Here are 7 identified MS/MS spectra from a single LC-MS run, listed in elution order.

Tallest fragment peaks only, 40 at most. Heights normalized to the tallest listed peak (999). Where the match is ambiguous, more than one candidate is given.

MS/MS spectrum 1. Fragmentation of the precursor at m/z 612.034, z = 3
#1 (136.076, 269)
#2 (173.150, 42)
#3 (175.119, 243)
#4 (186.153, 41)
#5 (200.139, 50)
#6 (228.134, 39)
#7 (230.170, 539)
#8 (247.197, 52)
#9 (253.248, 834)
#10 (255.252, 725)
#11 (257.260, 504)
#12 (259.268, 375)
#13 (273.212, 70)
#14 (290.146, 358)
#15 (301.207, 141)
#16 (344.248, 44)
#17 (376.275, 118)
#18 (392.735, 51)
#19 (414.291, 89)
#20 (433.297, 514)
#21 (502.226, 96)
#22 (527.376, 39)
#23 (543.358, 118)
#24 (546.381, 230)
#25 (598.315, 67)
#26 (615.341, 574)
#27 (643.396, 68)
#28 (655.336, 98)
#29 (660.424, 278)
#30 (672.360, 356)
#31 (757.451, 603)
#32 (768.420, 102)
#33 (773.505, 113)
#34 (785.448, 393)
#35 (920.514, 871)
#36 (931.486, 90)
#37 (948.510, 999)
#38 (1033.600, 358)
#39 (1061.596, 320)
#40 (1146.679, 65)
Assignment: (+229.16)-RNDGIYIINLGK(+229.16)
ID confidence: secure
Matched intensity: 64%
Cleavages seen: 9 of 11
Precursor neutral mass: 1833.080 Da
Order not fixed by the main ion series: R1-D3
Peak annotations: 376.275 is y1, 433.297 is y2, 546.381 is y3, 660.424 is y4, 773.505 is y5, 615.341 is b3, 672.360 is b4, 785.448 is b5, 948.510 is b6, 1061.596 is b7, 643.396 is y4-NH3, 598.315 is b3-NH3, 655.336 is b4-NH3, 768.420 is b5-NH3, 931.486 is b6-NH3, 757.451 is a5, 920.514 is a6, 1033.600 is a7, 200.139 is internal-IN-CO, 228.134 is internal-IN, 136.076 is immonium Y, 230.170 is intact tag

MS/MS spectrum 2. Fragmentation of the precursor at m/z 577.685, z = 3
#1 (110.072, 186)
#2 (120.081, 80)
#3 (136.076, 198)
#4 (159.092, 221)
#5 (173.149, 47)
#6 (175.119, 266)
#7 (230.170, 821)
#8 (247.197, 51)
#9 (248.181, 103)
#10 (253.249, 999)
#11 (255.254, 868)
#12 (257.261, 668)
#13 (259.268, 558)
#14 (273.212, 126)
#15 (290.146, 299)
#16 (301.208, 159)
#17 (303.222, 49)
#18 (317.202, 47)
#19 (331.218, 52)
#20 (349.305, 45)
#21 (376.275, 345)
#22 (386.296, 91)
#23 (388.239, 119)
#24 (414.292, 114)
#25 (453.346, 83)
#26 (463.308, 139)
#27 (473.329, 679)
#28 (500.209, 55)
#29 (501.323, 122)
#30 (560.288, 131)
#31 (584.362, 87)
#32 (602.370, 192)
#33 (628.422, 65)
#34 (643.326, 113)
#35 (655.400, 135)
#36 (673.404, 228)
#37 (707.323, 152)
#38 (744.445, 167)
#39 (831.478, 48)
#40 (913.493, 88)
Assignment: (+229.16)-SAITAASNLSIPK(+229.16)
ID confidence: secure
Matched intensity: 33%
Cleavages seen: 9 of 12
Precursor neutral mass: 1730.033 Da
Order not fixed by the main ion series: N8-I11
Peak annotations: 376.275 is y1, 473.329 is y2, 317.202 is b1, 388.239 is b2, 501.323 is b3, 602.370 is b4, 673.404 is b5, 744.445 is b6, 831.478 is b7, 584.362 is b4-H2O, 655.400 is b5-H2O, 230.170 is intact tag

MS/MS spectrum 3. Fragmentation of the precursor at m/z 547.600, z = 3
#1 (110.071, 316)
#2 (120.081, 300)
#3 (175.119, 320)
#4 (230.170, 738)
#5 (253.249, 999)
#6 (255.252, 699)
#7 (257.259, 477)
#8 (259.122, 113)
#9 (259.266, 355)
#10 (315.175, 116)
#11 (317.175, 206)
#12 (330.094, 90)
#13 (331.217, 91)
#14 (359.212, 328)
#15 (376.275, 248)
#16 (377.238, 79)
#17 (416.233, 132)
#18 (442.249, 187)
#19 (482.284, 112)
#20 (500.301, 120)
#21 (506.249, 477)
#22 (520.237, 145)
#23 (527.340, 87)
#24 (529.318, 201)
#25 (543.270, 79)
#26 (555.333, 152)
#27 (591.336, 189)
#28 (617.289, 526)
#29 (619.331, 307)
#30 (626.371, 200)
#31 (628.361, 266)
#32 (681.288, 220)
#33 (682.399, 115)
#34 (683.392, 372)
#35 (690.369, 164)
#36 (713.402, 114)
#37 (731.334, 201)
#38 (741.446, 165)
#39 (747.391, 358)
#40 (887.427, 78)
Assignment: [+229.1629]-EM[+15.9949]LAGVNPC[+45.9877]M[+15.9949]IR
ID confidence: probable
Precursor neutral mass: 1639.778 Da
Peak annotations: 175.119 is y1, 681.288 is y5, 359.212 is b1, 506.249 is b2, 619.331 is b3, 690.369 is b4, 747.391 is b5, 520.237 is y4-CH4SO, 617.289 is y5-CH4SO, 731.334 is y6-CH4SO, 887.427 is y8-CH4SO, 442.249 is b2-CH4SO, 555.333 is b3-CH4SO, 626.371 is b4-CH4SO, 683.392 is b5-CH4SO, 331.217 is a1, 591.336 is a3, 230.170 is intact tag

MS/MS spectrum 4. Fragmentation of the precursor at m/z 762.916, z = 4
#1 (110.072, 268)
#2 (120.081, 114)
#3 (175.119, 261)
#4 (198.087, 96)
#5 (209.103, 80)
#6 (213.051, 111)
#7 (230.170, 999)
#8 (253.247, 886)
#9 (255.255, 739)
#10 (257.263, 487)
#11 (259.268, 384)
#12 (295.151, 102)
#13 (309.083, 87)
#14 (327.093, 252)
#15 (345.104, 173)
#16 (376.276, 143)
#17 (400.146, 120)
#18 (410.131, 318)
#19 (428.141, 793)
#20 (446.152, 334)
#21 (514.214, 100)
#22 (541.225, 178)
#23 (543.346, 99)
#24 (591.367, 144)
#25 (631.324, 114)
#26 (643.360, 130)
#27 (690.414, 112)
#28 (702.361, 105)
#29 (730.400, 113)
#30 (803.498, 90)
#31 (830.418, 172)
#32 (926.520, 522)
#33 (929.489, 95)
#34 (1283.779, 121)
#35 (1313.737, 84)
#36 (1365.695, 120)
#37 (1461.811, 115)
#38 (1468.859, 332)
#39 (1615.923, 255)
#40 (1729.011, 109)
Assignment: (+229.16)-GDATGAQVVAHELAHSWTGNLITNK(+229.16)
ID confidence: probable
Matched intensity: 22%
Cleavages seen: 7 of 24
Precursor neutral mass: 3047.635 Da
Order not fixed by the main ion series: G1-G5, V9-E12, L13-I22, T23-N24
Peak annotations: 376.276 is y1, 591.367 is y3, 631.324 is b5, 702.361 is b6, 830.418 is b7, 929.489 is b8, 1365.695 is b12, 110.072 is immonium H, 230.170 is intact tag

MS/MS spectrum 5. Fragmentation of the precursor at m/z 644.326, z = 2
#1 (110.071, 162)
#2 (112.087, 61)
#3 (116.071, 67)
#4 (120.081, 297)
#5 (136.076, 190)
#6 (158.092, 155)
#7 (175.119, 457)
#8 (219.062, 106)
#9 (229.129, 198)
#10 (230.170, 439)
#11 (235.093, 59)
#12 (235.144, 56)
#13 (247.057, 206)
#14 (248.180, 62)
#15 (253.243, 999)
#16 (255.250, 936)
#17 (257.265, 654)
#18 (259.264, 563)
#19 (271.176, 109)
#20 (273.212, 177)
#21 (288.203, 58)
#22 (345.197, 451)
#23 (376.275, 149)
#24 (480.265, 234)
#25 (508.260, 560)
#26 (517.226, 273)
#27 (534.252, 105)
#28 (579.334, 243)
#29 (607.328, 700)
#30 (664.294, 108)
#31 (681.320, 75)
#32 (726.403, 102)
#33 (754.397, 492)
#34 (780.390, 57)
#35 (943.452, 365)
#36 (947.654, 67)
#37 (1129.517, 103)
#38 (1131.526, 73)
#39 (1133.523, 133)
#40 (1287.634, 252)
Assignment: [+229.1629]-DYVFPC[+45.9877]LR
ID confidence: probable
Precursor neutral mass: 1286.637 Da
Peak annotations: 175.119 is y1, 288.203 is y2, 534.252 is y4, 681.320 is y5, 780.390 is y6, 943.452 is y7, 345.197 is b1, 508.260 is b2, 607.328 is b3, 754.397 is b4, 158.092 is y1-NH3, 271.176 is y2-NH3, 517.226 is y4-NH3, 664.294 is y5-NH3, 480.265 is a2, 579.334 is a3, 726.403 is a4, 1287.634 is precursor, 219.062 is internal-PC[+45.9877]-CO, 247.057 is internal-PC[+45.9877], 112.087 is immonium R-NH3, 120.081 is immonium F, 136.076 is immonium Y, 230.170 is intact tag

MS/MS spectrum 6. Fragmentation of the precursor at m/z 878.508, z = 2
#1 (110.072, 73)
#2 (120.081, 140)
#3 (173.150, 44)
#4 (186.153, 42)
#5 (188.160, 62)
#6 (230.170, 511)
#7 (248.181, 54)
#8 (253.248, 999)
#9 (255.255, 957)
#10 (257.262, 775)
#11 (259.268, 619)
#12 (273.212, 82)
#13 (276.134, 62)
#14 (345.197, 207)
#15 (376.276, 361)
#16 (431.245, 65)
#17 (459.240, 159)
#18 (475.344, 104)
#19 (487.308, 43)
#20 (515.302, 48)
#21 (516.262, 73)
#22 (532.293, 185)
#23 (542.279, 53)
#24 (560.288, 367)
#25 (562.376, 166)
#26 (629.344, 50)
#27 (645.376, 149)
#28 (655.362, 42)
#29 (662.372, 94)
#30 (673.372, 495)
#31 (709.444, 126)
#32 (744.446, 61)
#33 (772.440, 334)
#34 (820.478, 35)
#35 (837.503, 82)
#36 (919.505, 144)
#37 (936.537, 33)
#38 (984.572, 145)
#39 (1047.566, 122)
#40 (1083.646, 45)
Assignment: (+229.16)-DNTLVFQFSVK(+229.16)
ID confidence: secure
Matched intensity: 51%
Cleavages seen: 10 of 10
Precursor neutral mass: 1755.001 Da
Order not fixed by the main ion series: none
Peak annotations: 376.276 is y1, 475.344 is y2, 562.376 is y3, 709.444 is y4, 837.503 is y5, 984.572 is y6, 1083.646 is y7, 345.197 is b1, 459.240 is b2, 560.288 is b3, 673.372 is b4, 772.440 is b5, 919.505 is b6, 1047.566 is b7, 820.478 is y5-NH3, 542.279 is b3-H2O, 655.362 is b4-H2O, 431.245 is a2, 532.293 is a3, 645.376 is a4, 744.446 is a5, 276.134 is internal-FQ, 120.081 is immonium F, 230.170 is intact tag

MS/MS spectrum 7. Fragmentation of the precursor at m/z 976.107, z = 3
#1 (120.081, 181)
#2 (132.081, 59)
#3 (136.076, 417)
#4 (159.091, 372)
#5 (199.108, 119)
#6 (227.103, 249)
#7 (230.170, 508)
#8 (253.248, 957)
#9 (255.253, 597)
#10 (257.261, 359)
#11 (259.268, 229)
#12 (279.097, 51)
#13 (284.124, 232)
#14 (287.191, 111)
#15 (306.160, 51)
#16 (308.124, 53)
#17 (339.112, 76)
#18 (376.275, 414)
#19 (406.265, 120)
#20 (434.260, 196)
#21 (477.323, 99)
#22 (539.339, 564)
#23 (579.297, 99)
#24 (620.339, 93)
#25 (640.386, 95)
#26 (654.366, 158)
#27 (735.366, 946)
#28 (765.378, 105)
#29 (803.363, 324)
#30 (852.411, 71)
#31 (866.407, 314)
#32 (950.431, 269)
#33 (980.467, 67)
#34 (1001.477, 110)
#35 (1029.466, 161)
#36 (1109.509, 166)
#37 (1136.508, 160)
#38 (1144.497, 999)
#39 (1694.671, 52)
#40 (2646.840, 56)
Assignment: [+229.1629]-GFWDMYDPEGYSLWFC[+45.9877]DYK[+229.1629]
ID confidence: probable
Precursor neutral mass: 2925.299 Da
Peak annotations: 376.275 is y1, 539.339 is y2, 654.366 is y3, 803.363 is y4, 950.431 is y5, 1136.508 is y6, 287.191 is b1, 434.260 is b2, 620.339 is b3, 735.366 is b4, 866.407 is b5, 1029.466 is b6, 1144.497 is b7, 406.265 is a2, 1001.477 is a6, 199.108 is internal-PE-CO, 227.103 is internal-PE, 279.097 is internal-YD, 284.124 is internal-PEG, 308.124 is internal-GYS, 120.081 is immonium F, 136.076 is immonium Y, 159.091 is immonium W, 230.170 is intact tag

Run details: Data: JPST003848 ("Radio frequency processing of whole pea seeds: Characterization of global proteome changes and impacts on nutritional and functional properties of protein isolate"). Sample origin: Lathyrus oleraceus subsp. oleraceus. Recorded for this sample: material: seed protein isolate. Proteins were digested with trypsin. Tandem mass spectra were obtained on Q Exactive.